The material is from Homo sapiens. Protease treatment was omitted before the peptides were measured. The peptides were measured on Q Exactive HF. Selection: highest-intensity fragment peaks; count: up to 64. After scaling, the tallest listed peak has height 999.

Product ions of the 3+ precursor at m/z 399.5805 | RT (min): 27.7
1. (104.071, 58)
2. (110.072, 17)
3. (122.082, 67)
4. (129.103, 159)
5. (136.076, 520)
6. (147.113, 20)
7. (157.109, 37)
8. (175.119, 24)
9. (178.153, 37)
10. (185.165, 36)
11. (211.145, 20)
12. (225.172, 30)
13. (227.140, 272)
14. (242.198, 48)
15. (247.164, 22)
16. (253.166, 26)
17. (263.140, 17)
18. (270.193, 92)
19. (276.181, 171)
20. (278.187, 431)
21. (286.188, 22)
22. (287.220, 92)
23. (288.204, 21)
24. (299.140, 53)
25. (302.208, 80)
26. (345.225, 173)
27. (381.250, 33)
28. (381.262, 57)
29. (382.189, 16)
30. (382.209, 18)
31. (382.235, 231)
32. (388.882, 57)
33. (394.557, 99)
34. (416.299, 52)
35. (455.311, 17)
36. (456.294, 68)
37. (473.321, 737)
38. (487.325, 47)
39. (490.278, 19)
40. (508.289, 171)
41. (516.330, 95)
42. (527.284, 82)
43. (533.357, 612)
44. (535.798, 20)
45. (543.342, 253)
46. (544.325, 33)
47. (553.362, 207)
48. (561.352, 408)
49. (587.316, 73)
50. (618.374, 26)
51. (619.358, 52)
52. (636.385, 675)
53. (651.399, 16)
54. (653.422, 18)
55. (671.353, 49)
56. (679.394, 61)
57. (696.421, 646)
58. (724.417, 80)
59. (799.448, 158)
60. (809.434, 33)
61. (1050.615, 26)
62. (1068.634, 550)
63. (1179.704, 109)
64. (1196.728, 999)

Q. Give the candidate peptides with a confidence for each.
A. RLKYYGLRK (prob. 0.99)

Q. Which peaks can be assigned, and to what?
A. 1196.728 precursor, 473.321 y4, 636.385 y5, 696.421 a5, 533.357 a4, 136.076 imm Y, 561.352 b4, 543.342 b4-H2O, 129.103 y1-H2O, 799.448 y6, 270.193 b2, 724.417 b5, 456.294 y4-NH3, 381.262 b3-NH3, 416.299 y3, 619.358 y5-NH3, 242.198 a2, 544.325 b4-NH3, 1050.615 b8, 253.166 b2-NH3, 286.188 y2-NH3, 147.113 y1, 490.278 int(YGLR), 455.311 y4-H2O

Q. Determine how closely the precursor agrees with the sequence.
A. By calculation the m/z is 399.5803, which means an error of +0.6 ppm.

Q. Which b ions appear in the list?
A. b2, b4, b5 and b8.

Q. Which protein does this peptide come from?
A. DNA topoisomerase 2-alpha (TOP2A, P11388), residues 1026 to 1034.